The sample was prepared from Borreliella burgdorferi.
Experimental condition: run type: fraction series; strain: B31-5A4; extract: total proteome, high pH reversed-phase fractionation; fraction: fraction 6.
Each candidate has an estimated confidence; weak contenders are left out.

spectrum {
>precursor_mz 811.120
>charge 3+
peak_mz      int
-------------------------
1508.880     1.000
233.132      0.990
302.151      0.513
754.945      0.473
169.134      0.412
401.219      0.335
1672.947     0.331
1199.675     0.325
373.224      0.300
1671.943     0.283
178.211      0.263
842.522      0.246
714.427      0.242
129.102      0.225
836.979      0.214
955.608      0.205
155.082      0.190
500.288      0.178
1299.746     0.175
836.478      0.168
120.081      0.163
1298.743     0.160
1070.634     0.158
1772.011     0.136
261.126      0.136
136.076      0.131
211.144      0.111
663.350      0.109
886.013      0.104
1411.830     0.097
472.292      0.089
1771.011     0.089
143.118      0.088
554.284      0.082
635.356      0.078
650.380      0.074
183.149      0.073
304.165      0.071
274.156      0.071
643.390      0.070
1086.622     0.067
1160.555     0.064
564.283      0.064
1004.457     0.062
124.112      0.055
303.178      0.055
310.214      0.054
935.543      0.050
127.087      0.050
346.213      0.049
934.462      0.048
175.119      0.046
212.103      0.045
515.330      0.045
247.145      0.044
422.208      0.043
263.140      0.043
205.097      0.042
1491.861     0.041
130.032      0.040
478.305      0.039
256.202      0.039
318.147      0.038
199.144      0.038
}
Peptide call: M(ox)LPGFVVYPLVEDIKAQLNLR
How sure: confident, 99%
Modifications: oxidation on M1; Calculated mass: 2430.3345 Da; Share of listed intensity explained: 78%; Cleavages seen: 15 of 20; Observed mass: 2430.338 Da
Fragment assignments: immonium F at 120.08, internal PG-CO at 127.09, immonium Y at 136.08, internal PG at 155.08, y1 at 175.12, internal LP-CO at 183.15, internal VV at 199.14, internal GF at 205.10, internal LP at 211.14, a2 at 233.13, internal FV at 247.15, b2 at 261.13, internal VY at 263.14, internal PGF at 302.15, internal GFV at 304.17, internal PLV at 310.21, internal FVV at 346.21, internal PGFV at 401.22, y8^2+ at 478.31, internal PGFVV at 500.29, y4 at 515.33, internal PLVED at 554.28, y5 at 643.39, internal PGFVVY at 663.35, y6 at 714.43, y13^2+ at 754.95, y14^2+ at 836.48, y14^2+ M+1 at 836.98, y7 at 842.52, y15^2+ at 886.01, y16^2+ at 935.54, y8 at 955.61, y9 at 1070.63, y10 at 1199.68, y11 at 1298.74, y11 M+1 at 1299.75, y12 at 1411.83, y13-NH3 at 1491.86, y13 at 1508.88, y14 at 1671.94, y14 M+1 at 1672.95, y15 at 1771.01, y15 M+1 at 1772.01